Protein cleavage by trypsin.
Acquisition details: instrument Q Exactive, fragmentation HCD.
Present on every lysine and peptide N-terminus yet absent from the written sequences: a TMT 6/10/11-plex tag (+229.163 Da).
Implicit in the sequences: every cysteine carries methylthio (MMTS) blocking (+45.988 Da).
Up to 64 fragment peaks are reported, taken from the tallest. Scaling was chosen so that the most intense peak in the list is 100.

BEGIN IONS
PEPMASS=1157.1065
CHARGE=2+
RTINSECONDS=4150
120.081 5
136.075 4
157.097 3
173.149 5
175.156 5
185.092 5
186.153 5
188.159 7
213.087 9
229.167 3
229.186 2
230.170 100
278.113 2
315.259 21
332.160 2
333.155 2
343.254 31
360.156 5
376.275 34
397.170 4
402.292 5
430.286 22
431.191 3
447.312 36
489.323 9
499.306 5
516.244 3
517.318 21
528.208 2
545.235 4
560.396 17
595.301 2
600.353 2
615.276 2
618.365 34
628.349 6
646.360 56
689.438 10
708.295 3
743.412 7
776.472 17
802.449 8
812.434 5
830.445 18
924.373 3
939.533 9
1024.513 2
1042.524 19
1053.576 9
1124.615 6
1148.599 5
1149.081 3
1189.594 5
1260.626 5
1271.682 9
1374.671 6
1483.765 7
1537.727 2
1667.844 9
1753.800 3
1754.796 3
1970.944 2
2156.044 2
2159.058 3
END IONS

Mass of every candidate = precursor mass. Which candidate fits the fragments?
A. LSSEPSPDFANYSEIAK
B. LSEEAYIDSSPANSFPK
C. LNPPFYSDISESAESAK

A fits best.

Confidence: 0.99
Fragment assignments:
| m/z | ion |
|---|---|
| 376.275 | y1 |
| 447.312 | y2 |
| 560.396 | y3 |
| 689.438 | y4 |
| 776.472 | y5 |
| 939.533 | y6 |
| 1053.576 | y7 |
| 1124.615 | y8 |
| 1271.682 | y9 |
| 1483.765 | y11 |
| 1667.844 | y13 |
| 1970.944 | y16 |
| 343.254 | b1 |
| 430.286 | b2 |
| 517.318 | b3 |
| 646.360 | b4 |
| 743.412 | b5 |
| 830.445 | b6 |
| 1042.524 | b8 |
| 1189.594 | b9 |
| 1260.626 | b10 |
| 1374.671 | b11 |
| 1537.727 | b12 |
| 1753.800 | b14 |
| 499.306 | b3-18 |
| 628.349 | b4-18 |
| 812.434 | b6-18 |
| 1024.513 | b8-18 |
| 315.259 | a1 |
| 402.292 | a2 |
| 489.323 | a3 |
| 618.365 | a4 |
| 802.449 | a6 |
| 1148.599 | parent-17^2 |
| 157.097 | int. PS-28 |
| 185.092 | int. PS |
| 213.087 | int. PD |
| 278.113 | int. NY |
| 333.155 | int. FAN |
| 360.156 | int. PDF |
| 397.170 | int. PSPD |
| 431.191 | int. PDFA |
| 545.235 | int. PDFAN |
| 615.276 | int. PSPDFA |
| 708.295 | int. PDFANY |
| 120.081 | immonium F |
| 136.075 | immonium Y |
| 230.170 | whole tag |
| 1754.796 | b14+i |